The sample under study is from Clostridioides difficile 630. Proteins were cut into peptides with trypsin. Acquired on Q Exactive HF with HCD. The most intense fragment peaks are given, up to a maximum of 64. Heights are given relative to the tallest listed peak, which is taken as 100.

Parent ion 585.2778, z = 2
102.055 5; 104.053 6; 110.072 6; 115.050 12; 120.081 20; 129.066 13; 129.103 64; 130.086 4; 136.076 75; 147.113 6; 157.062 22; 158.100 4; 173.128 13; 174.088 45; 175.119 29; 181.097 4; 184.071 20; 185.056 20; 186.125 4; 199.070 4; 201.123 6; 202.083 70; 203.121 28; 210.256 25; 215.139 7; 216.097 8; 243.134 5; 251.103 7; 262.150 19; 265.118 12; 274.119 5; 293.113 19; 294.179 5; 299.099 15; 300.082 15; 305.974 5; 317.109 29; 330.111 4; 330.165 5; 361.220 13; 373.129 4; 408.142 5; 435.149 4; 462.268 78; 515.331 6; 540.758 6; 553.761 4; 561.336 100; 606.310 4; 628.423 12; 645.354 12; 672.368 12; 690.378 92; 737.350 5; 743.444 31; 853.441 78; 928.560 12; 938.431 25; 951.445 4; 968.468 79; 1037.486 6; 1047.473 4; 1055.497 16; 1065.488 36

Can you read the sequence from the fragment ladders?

With m/z 585.2778 and charge 2+, the precursor has a neutral mass of 1168.541 Da.

Beginning at water plus a proton (19.018), read the y ions from the C-terminus:
y1 175.119: +156.101 = R
y2 262.150: +87.031 = S
y3 361.220: +99.070 = V
y4 462.268: +101.048 = T
y5 561.336: +99.068 = V
y6 690.378: +129.042 = E
y7 853.441: +163.063 = Y
y8 968.468: +115.027 = D
y9 1055.497: +87.029 = S
From the last y ion up to MH+: 114.05 = N

We read the b series from the N-terminus, starting from a proton (1.007):
b2 202.083: +201.076 = a gap (could be N + S, in either order)
b3 317.109: +115.026 = D

Peptide match NSDYEVTVSR; calc. mass 1168.536 Da.

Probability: 0.99
Labelled peaks: 175.119 = y(1), 262.150 = y(2), 361.220 = y(3), 462.268 = y(4), 561.336 = y(5), 690.378 = y(6), 853.441 = y(7), 968.468 = y(8), 1055.497 = y(9), 202.083 = b(2), 317.109 = b(3), 672.368 = y(6)-H2O, 951.445 = y(8)-NH3, 1037.486 = y(9)-H2O, 184.071 = b(2)-H2O, 185.056 = b(2)-NH3, 299.099 = b(3)-H2O, 300.082 = b(3)-NH3, 174.088 = a(2), 173.128 = internal VT-CO, 201.123 = internal VT, 265.118 = internal YE-CO, 293.113 = internal YE, 330.165 = internal EVT, 408.142 = internal DYE, 102.055 = imm. E, 136.076 = imm. Y